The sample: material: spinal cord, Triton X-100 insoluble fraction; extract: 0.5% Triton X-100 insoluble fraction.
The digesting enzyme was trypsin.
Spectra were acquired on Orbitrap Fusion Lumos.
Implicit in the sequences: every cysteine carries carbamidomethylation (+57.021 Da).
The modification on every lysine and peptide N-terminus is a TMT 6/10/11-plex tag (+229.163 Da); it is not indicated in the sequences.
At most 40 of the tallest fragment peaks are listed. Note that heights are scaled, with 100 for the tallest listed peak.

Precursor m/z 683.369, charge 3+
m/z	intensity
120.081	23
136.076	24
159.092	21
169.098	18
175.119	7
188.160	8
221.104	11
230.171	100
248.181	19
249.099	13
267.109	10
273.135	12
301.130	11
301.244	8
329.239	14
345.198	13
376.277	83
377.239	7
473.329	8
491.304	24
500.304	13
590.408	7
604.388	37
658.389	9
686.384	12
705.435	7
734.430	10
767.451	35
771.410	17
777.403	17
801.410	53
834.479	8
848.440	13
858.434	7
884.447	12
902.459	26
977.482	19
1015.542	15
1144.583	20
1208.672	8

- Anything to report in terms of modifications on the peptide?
  Modifications to report: none.

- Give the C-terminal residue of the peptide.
  Lysine (K).

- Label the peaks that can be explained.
  136.08 imm Y, 159.09 imm W, 230.17 cleaved tag, 249.10 internal-EH-H2O, 267.11 internal-EH, 273.14 internal-HY-CO, 301.13 internal-HY, 301.24 a1, 329.24 b1, 376.28 y1, 491.30 y2, 500.30 b4, 604.39 y3, 658.39 a5, 686.38 b5, 767.45 y4, 801.41 b6, 884.45 b7-H2O, 902.46 b7, 1015.54 b8, 1144.58 b9

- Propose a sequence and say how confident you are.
  VGGGWDTLEHYLDK
Chance of being right: 0.99

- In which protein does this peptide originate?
  GAS2-like protein 1 (Gas2l1, Q8JZP9), residues 257 to 270.

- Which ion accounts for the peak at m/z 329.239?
  It is b1 at m/z 329.239: the first residue (V), charge 1+.